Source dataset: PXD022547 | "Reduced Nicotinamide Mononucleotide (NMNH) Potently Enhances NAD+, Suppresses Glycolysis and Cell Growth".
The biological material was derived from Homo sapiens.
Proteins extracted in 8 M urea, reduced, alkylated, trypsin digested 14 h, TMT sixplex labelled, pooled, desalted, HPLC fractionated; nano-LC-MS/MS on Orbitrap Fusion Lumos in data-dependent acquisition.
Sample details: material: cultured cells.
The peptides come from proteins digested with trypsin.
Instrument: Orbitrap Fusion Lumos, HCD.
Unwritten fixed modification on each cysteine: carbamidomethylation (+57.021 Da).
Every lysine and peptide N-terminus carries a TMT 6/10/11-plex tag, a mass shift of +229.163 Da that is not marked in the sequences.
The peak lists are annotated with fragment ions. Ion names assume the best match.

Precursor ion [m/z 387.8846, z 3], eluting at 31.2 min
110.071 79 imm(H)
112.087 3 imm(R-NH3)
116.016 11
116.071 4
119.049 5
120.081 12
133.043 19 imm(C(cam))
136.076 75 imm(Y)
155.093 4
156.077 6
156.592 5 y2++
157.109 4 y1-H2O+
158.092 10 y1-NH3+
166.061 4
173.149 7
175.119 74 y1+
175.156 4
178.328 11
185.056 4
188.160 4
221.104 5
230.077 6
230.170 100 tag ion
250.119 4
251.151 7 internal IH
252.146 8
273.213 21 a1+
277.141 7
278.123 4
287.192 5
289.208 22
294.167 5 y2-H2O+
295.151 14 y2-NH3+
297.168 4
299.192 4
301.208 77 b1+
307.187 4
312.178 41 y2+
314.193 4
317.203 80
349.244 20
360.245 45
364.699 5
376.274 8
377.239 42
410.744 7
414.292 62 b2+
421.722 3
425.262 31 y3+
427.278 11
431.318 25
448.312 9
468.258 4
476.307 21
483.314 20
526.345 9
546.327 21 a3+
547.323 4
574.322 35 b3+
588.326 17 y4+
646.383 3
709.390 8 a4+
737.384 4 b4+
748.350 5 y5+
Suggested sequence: ALCYIHR 0.99
Modifications: only the fixed ones; Calculated monoisotopic mass: 1160.6327 Da; Mass error: -0.7 ppm; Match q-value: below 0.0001; From protein: General transcription factor IIH subunit 3 (GTF2H3, Q13889); Location: 140-146; Residues the ladder does not order: none